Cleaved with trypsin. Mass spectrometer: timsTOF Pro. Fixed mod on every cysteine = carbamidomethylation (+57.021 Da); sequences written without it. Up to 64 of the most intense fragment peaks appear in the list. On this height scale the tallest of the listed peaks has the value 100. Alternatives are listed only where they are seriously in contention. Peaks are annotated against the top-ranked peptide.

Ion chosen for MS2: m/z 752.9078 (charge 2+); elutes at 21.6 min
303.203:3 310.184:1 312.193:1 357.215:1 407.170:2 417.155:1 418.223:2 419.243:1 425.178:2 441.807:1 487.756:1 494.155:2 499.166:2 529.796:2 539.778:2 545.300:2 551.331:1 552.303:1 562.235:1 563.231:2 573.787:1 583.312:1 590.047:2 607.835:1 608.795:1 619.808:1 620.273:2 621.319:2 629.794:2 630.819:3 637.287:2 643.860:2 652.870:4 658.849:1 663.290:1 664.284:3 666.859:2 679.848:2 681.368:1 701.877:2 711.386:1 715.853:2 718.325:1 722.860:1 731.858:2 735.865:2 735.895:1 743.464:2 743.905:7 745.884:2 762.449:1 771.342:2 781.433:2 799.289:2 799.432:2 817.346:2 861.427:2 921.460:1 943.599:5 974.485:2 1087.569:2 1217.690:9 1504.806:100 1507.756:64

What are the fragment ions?
303.20 → y(3) +GVK
418.22 → y(4) +D
743.46 → y(7) +VLI
943.60 → y(9) +TV
1217.69 → y(11) +HH
652.87 → y(12)^2 +S
425.18 → b(4)
562.24 → b(5) +H
663.29 → b(6) +T
861.43 → b(8) +VV
487.76 → b(9)^2 +L
1087.57 → b(10) +I
679.85 → b(13)^2 +DGV
643.86 → y(12)-H2O^2
407.17 → b(4)-H2O
621.32 → b(12)-H2O^2
743.91 → parent-H2O^2
1504.81 → parent

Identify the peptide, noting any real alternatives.
AESHHTVVLIDGVK 0.99

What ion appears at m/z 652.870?
For m/z 652.870, the assignment is y(12)^2: the last 12 residues (SHHTVVLIDGVK), charge 2+.